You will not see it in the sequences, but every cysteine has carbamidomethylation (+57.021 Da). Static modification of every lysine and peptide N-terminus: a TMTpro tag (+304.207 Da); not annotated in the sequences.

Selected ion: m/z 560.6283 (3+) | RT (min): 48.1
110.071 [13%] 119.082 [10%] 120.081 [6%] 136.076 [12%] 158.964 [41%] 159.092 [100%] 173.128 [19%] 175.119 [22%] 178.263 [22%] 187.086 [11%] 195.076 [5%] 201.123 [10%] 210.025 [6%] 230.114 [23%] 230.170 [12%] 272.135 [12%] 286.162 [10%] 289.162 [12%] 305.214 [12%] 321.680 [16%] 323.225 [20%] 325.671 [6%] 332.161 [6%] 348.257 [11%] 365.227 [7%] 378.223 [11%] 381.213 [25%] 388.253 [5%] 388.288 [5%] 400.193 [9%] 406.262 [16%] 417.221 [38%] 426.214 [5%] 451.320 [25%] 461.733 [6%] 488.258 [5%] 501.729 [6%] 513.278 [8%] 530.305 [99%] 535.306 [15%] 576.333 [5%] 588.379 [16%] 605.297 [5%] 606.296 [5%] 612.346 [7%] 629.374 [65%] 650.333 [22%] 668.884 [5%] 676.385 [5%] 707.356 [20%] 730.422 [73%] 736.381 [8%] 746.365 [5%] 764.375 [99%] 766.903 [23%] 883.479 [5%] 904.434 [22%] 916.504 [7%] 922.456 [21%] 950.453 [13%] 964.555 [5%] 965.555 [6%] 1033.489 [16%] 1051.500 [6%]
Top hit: TEN[+0.9840]GGWTVIQNR
Confidence: 0.99
Other candidates: none
PTMs: deamidation on N3; Molecular formula: C66[13C]7H115N19[15N]2O24; Mass error: +1.9 ppm; Intensity explained: 63%; Bonds covered: 11 of 11; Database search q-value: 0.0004; From protein: Fibrinogen beta chain (Fgb, Q8K0E8); Protein positions: 264-275; Protein's organism: Mus musculus; Order not fixed by the main ion series: none
Marked peaks:
110.071 [13%](n/a) 119.082 [10%](n/a) 120.081 [6%](n/a) 136.076 [12%](n/a) 158.964 [41%](n/a) 159.092 [100%](W immonium) 173.128 [19%](int(TV-CO)) 175.119 [22%](y1) 178.263 [22%](n/a) 187.086 [11%](n/a) 195.076 [5%](n/a) 201.123 [10%](int(TV)) 210.025 [6%](n/a) 230.114 [23%](n/a) 230.170 [12%](n/a) 272.135 [12%](y2-NH3) 286.162 [10%](n/a) 289.162 [12%](y2) 305.214 [12%](whole tag) 321.680 [16%](n/a) 323.225 [20%](n/a) 325.671 [6%](n/a) 332.161 [6%](n/a) 348.257 [11%](n/a) 365.227 [7%](n/a) 378.223 [11%](n/a) 381.213 [25%](n/a) 388.253 [5%](n/a) 388.288 [5%](n/a) 400.193 [9%](y3-NH3) 406.262 [16%](b1) 417.221 [38%](y3) 426.214 [5%](n/a) 451.320 [25%](n/a) 461.733 [6%](n/a) 488.258 [5%](n/a) 501.729 [6%](n/a) 513.278 [8%](y4-NH3) 530.305 [99%](y4) 535.306 [15%](b2) 576.333 [5%](n/a) 588.379 [16%](n/a) 605.297 [5%](n/a) 606.296 [5%](n/a) 612.346 [7%](y5-NH3) 629.374 [65%](y5) 650.333 [22%](b3) 668.884 [5%](n/a) 676.385 [5%](n/a) 707.356 [20%](b4) 730.422 [73%](y6) 736.381 [8%](a5) 746.365 [5%](b5-H2O) 764.375 [99%](b5) 766.903 [23%](n/a) 883.479 [5%](n/a) 904.434 [22%](n/a) 916.504 [7%](y7) 922.456 [21%](a6) 950.453 [13%](b6) 964.555 [5%](n/a) 965.555 [6%](n/a) 1033.489 [16%](b7-H2O) 1051.500 [6%](b7)

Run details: The sample was obtained from Mus musculus. Experimental condition: material: heart. Digested with trypsin. How were the spectra acquired? On Orbitrap Fusion Lumos, using HCD.